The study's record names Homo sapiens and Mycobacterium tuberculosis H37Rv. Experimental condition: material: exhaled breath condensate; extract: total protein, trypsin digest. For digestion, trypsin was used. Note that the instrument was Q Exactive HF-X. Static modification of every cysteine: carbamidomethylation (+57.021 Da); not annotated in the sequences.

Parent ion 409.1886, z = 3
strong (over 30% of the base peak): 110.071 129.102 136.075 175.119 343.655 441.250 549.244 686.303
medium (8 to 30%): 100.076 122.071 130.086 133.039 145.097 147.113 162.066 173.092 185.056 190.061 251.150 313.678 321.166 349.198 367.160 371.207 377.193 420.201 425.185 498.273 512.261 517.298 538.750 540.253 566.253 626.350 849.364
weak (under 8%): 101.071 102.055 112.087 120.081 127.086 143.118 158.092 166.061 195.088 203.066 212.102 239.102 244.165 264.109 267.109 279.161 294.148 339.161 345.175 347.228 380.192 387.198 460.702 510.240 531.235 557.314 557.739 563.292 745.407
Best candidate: [+27.9949]-HGGLFHENMR
Reliability: 0.65
Neutral mass: 1224.544 Da
Labelled peaks: 102.055 = immonium E; 110.071 = immonium H; 112.087 = immonium R-NH3; 120.081 = immonium F; 158.092 = y1-NH3; 166.061 = b1; 175.119 = y1; 195.088 = a2; 339.161 = b6²⁺; 343.655 = y5²⁺; 420.201 = y3; 460.702 = b8²⁺; 512.261 = a5; 531.235 = y4-H2O; 540.253 = b5; 549.244 = y4; 686.303 = y5